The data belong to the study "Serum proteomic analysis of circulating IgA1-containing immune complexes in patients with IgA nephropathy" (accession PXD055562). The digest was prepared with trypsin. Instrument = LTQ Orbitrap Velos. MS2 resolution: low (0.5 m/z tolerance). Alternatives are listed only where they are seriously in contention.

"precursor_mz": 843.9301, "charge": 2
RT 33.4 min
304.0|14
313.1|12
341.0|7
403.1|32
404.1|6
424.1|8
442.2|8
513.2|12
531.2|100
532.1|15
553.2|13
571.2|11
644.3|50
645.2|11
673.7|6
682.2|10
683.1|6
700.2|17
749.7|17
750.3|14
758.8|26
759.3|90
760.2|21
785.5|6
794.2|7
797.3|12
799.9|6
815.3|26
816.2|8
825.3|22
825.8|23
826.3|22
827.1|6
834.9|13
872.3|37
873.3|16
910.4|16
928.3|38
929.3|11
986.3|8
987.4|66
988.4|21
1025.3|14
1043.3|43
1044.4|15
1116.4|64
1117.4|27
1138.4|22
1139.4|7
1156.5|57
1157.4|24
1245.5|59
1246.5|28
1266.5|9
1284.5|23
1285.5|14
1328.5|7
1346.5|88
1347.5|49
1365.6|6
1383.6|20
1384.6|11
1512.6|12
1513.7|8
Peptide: VAGLTEEDLDIQVER
Match confidence: 99%
Close rivals: none
Modified residues: none
Molecular formula: C71H119N19O28
Precursor error: -0.9 ppm
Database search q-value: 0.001
Observed mass: 1685.846 Da
Termini: one end was not made by the enzyme
Annotation: y2 at 304.0; a4 at 313.1; b4 at 341.0; y3 at 403.1; y3 isotope at 404.1; b5-H2O at 424.1; b5 at 442.2; y4-H2O at 513.2; y4 at 531.2; y4 isotope at 532.1; b6-H2O at 553.2; b6 at 571.2; y5 at 644.3; y5 isotope at 645.2; y11^2+ at 673.7; b7-H2O at 682.2; b7-H2O isotope at 683.1; b7 at 700.2; y13^2+ at 758.8; y6 at 759.3; y6 isotope at 760.2; y14-H2O^2+ at 785.5; y14^2+ at 794.2; b8-H2O at 797.3; b8 at 815.3; b8 isotope at 816.2; p-H2O^2+ at 834.9; y7 at 872.3; y7 isotope at 873.3; b9-H2O at 910.4; b9 at 928.3; b9 isotope at 929.3; y8 at 987.4; y8 isotope at 988.4; b10-H2O at 1025.3; b10 at 1043.3; b10 isotope at 1044.4; y9 at 1116.4; y9 isotope at 1117.4; b11-H2O at 1138.4; b11-H2O isotope at 1139.4; b11 at 1156.5; b11 isotope at 1157.4; y10 at 1245.5; y10 isotope at 1246.5; b12-H2O at 1266.5; b12 at 1284.5; b12 isotope at 1285.5; y11-H2O at 1328.5; y11 at 1346.5; y11 isotope at 1347.5; b13-H2O at 1365.6; b13 at 1383.6; b13 isotope at 1384.6; b14 at 1512.6; b14 isotope at 1513.7